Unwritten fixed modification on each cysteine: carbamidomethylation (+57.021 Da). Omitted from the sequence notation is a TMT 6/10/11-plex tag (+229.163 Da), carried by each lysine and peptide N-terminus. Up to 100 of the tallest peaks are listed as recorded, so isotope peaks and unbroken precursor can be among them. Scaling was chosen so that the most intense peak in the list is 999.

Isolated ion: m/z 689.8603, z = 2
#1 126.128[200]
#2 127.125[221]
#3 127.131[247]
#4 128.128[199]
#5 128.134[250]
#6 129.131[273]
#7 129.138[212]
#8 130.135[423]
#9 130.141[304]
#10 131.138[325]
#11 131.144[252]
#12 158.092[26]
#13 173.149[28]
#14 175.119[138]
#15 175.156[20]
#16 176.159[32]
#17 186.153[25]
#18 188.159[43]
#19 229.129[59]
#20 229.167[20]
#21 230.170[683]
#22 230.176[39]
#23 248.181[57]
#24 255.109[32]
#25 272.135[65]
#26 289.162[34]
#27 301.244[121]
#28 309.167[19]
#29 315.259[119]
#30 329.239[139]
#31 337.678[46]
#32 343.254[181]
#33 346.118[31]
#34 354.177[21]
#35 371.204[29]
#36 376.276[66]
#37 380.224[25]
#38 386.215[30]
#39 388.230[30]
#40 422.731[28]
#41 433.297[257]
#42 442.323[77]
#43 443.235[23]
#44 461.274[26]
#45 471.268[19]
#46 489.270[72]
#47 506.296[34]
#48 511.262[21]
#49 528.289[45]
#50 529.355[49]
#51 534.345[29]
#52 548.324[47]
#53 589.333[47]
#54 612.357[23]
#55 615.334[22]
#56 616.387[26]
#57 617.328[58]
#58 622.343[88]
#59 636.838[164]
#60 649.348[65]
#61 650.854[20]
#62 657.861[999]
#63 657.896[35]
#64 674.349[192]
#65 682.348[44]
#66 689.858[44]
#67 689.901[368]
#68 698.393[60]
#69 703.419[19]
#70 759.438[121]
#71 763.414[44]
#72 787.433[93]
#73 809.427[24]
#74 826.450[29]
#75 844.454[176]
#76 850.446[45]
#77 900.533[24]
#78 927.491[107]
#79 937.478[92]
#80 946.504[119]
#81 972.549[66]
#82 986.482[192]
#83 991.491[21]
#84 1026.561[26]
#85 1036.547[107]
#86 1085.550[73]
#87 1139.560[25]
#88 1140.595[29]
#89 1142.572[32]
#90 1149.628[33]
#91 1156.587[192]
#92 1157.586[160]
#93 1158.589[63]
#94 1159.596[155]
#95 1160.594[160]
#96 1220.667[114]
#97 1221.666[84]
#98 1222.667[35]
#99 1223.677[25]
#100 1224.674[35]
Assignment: VCQGIGM(ox)VNR
How sure: near certain, 99%
Elemental formula: C53[13C]4H100N17[15N]O17S2 | Calculated mass: 1377.7060 Da | Error: +0.0 ppm | Bonds covered: 9 of 9 | Species: Rattus norvegicus | Order taken from the database: none
Peak labels: y1 at 175.119, y2 at 289.162, y3 at 388.230, b1 at 329.239, b2 at 489.270, b3 at 617.328, b4 at 674.349, b5 at 787.433, b6 at 844.454, b7 at 991.491, y1-NH3 at 158.092, y2-NH3 at 272.135, y3-NH3 at 371.204, y4-CH4SO at 471.268, y5-CH4SO at 528.289, y7-CH4SO at 698.393, y9-CH4SO at 986.482, b6-H2O at 826.450, b7-CH4SO at 927.491, b8-CH4SO at 1026.561, a1 at 301.244, a2 at 461.274, a3 at 589.333, a5 at 759.438, p-CH4SO^2+ at 657.861, p^2+ at 689.858, cleaved tag at 230.170, reporter at 126.128, reporter at 127.125, reporter at 127.131, reporter at 128.128, reporter at 128.134, reporter at 129.131, reporter at 129.138, reporter at 130.135, reporter at 130.141, reporter at 131.138, reporter at 131.144
Probably co-isolated: IVSSSQDGK (2+, m/z 689.90): y1 at 376.276, y2 at 433.297, b2 at 442.323, b3 at 529.355, y3 at 548.324, b4 at 616.387, b5 at 703.419, y5 at 763.414, y6 at 850.446, y7 at 937.478, b7 at 946.504, y8 at 1036.547

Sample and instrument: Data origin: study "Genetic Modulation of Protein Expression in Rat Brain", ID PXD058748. Sample: Rattus norvegicus. Recorded for this sample: material: whole brain. Proteins were subjected to digestion with trypsin. MS instrument: Orbitrap Fusion | fragmentation: HCD.